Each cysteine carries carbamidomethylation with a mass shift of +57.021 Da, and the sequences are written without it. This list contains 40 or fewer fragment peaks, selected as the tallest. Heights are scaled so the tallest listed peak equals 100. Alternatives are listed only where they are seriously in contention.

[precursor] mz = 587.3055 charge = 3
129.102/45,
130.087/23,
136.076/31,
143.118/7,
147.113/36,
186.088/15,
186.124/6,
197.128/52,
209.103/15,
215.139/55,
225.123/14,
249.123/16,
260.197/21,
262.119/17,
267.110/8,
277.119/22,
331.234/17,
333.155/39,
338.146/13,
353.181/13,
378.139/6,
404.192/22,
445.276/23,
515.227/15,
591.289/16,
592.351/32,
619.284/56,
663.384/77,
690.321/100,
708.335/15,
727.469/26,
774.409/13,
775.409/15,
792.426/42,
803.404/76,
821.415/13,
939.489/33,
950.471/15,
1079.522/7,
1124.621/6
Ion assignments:
m/z 690.321: b6-H2O
m/z 663.384: y6
m/z 803.404: b7-H2O
m/z 619.284: b5-H2O
m/z 215.139: a2
m/z 129.102: y1-H2O
m/z 792.426: y7
m/z 333.155: int. AFN
m/z 147.113: y1
m/z 939.489: y8
m/z 592.351: y5
m/z 130.087: y1-NH3
m/z 445.276: y4
m/z 404.192: int. AFNA
m/z 277.119: int. FE
m/z 260.197: y2
m/z 262.119: int. FN
m/z 331.234: y3
m/z 249.123: int. FE-CO
m/z 708.335: b6
m/z 186.088: int. NA
m/z 950.471: b8-H2O
m/z 209.103: int. HA
m/z 225.123: b2-H2O
m/z 353.181: b3-H2O
m/z 338.146: int. EHA
m/z 774.409: y7-H2O
m/z 821.415: b7
m/z 267.110: int. EH
m/z 1079.522: b9-H2O
Peptide matches: {"ELQEHALFEAFNAIK": 0.99}
Elemental formula: C81H122N20O24
Theoretical neutral mass: 1758.8941 Da
Matched intensity: 83%
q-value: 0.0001
Taxon: Helicobacter pylori
Precursor neutral mass: 1758.895 Da

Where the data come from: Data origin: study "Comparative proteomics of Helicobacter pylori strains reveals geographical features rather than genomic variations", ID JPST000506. Experimental condition: organism: Helicobacter pylori. Protein cleavage by trypsin.